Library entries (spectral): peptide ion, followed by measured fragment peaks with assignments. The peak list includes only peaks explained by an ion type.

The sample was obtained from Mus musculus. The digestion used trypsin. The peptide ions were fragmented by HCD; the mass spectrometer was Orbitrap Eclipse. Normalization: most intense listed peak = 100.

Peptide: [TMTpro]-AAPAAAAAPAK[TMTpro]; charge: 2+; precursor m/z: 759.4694
169.097	5 = AP internal
240.134	8 = APA internal
305.215	15 = intact tag
311.171	12 = APAA internal
348.257	16 = a1
376.251	71 = b1
382.208	13 = PAAAA internal
419.294	11 = a2
447.289	68 = b2
451.320	27 = y1
453.246	12 = PAAAAA internal
522.357	4 = y2
587.384	5 = a4
615.379	19 = b4
619.410	100 = y3
658.421	3 = a5
686.416	23 = b5
690.447	27 = y4
757.453	26 = b6
761.484	14 = y5
828.490	34 = b7
832.521	10 = y6
899.527	33 = b8
903.559	7 = y7
1071.649	21 = y9
1142.685	5 = y10
Conf.: 99%

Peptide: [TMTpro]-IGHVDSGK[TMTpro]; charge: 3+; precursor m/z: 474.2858
110.071	100 = imm H
167.093	6 = GH-CO internal
187.108	4 = VD-CO internal
195.088	8 = GH internal
215.103	5 = VD internal
305.215	16 = intact tag
306.693	81 = b3++
356.228	6 = b4++
390.304	15 = a1
409.183	6 = GHVD internal
413.741	35 = b5++
418.299	35 = b1
451.320	17 = y1
502.278	4 = y7++
508.342	39 = y2
584.384	31 = a3
595.374	65 = y3
612.379	64 = b3
692.390	9 = y4-H2O
710.401	99 = y4
711.448	4 = b4
809.469	25 = y5
826.474	7 = b5
Conf.: 99%

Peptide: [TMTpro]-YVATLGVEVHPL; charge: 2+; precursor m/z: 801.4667
110.071	79 = imm H
157.097	6 = GV internal
229.155	46 = y2
235.119	14 = HP internal
237.135	7 = VH internal
286.139	7 = GVE internal
305.216	6 = intact tag
348.204	13 = y3-H2O
366.178	8 = EVH internal
366.214	20 = y3
440.283	7 = a1
468.278	25 = b1
567.347	28 = b2
638.384	37 = b3
721.420	18 = b4-H2O
739.431	62 = b4
834.505	13 = b5-H2O
852.515	36 = b5
909.537	95 = b6
980.607	6 = a7
1008.605	40 = b7
1109.656	6 = a8
1137.648	100 = b8
1208.727	6 = a9
1236.717	38 = b9
Conf.: 99%